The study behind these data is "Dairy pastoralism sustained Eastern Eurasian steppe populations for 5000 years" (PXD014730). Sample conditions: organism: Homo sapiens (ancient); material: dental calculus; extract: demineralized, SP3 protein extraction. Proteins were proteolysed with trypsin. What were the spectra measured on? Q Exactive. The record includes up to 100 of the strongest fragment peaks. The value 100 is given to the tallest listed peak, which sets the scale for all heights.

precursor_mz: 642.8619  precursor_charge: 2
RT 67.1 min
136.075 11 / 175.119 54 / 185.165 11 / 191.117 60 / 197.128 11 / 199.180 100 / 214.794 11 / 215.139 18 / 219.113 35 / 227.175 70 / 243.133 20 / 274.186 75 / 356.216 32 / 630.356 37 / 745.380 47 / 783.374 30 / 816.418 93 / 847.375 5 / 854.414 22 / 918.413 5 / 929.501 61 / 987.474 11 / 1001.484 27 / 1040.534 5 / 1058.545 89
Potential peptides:
- LLELADQIDVR (confident)
Formula: C56H97N15O19
Theoretical neutral mass: 1283.7085 Da
Mass error: +0.6 ppm
Intensity explained: 75%
Bond coverage: 7 of 10
Neutral mass: 1283.709 Da
Interpreted peaks: y1 = 175.119; a2 = 199.180; internal LE-CO = 215.139; b2 = 227.175; internal LE = 243.133; y2 = 274.186; b3 = 356.216; y5 = 630.356; y6 = 745.380; y7 = 816.418; y8 = 929.501; y9-H2O = 1040.534; y9 = 1058.545